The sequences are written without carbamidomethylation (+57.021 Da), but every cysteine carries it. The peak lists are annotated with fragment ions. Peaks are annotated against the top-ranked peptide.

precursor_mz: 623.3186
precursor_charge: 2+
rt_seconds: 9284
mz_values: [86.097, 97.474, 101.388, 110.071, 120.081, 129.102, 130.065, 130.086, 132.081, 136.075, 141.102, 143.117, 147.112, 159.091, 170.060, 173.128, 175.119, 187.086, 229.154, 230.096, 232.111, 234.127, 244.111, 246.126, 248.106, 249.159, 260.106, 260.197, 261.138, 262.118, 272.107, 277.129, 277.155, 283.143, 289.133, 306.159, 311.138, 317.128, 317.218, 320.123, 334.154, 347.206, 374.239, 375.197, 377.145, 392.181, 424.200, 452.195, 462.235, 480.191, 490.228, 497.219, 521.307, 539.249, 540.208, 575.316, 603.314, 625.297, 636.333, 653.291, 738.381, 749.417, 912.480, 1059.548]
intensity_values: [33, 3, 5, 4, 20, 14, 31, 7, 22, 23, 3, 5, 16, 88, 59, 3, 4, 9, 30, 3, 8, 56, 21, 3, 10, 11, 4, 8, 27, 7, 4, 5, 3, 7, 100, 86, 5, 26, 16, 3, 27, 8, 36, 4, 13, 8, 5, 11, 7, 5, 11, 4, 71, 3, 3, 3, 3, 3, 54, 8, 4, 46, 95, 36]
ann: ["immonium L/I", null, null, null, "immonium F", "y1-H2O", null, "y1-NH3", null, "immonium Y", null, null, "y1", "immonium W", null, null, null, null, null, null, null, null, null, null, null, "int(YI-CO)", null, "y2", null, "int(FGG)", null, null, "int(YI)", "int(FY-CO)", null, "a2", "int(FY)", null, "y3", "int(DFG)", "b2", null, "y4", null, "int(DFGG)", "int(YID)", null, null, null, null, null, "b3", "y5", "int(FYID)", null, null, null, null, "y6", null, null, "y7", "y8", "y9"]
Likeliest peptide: WFYIDFGGLK
Reliability: very high
Close rivals: nothing close
Modifications: none; Monoisotopic mass: 1244.6230 Da; Error: -0.3 ppm; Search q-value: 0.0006; Source protein: Electrogenic aspartate/glutamate antiporter SLC25A12, mitochondrial (Slc25a12, Q8BH59); Position in protein: 604-613

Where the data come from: The sample originates from Mus musculus. The sample: genotype: wild type. Digested with trypsin. Tandem mass spectra were obtained on Q Exactive Plus by means of HCD fragmentation.